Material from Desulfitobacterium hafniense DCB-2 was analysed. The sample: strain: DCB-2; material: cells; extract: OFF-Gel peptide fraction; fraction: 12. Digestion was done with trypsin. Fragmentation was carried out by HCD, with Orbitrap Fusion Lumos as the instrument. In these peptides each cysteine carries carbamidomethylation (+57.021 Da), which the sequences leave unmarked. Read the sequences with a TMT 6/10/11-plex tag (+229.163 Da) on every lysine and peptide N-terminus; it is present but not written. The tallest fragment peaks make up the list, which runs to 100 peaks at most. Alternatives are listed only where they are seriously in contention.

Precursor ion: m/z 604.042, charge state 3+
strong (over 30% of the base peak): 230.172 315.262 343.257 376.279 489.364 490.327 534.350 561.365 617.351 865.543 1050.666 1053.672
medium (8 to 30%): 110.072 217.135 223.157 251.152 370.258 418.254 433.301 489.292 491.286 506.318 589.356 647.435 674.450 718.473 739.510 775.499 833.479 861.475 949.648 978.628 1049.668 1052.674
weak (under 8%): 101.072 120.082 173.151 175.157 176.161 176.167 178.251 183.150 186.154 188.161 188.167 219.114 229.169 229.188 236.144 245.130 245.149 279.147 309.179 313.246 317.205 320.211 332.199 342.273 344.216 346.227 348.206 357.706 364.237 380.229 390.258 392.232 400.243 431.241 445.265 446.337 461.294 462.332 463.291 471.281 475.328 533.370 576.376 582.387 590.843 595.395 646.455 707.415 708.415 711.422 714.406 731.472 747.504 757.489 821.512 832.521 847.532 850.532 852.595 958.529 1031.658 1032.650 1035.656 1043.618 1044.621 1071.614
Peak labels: 101.072: imm(Q) | 110.072: imm(H) | 120.082: imm(F) | 230.172: tag ion | 317.205: b1 | 348.206: internal PLH | 364.237: internal LHL | 370.258: y4 2+ | 376.279: y1 | 390.258: a2 | 400.243: b2-H2O | 418.254: b2 | 461.294: a3 | 471.281: b3-H2O | 475.328: y6 2+ | 489.292: b3 | 489.364: y2 | 589.356: a4 | 617.351: b4 | 714.406: b5 | 739.510: y4 | 833.479: a6 | 852.595: y5 | 861.475: b6 | 949.648: y6 | 958.529: b7 | 1043.618: a8 | 1044.621: a8 isotope | 1071.614: b8
Proposed peptide: STAQPFPLHLLK
How sure: 99%
Modified residues: only the fixed ones; Elemental formula: C80[13C]8H142N18[15N]2O20; Monoisotopic mass: 1809.0918 Da; Explained intensity: 40%; Bonds covered: 10 of 11; Source protein: DUF3893 domain-containing protein (Dhaf_0647, B8FVS6); Taxon: Desulfitobacterium hafniense; Precursor neutral mass: 1809.104 Da; Residues the ladder does not order: H9-L10
Further peaks fit a co-eluting peptide: IFALTGK/2 at m/z 604.40, with 433.301: y2 | 490.327: b2 | 534.350: y3 | 561.365: b3 | 647.435: y4 | 674.450: b4 | 718.473: y5 | 775.499: b5 | 832.521: b6 | 865.543: y6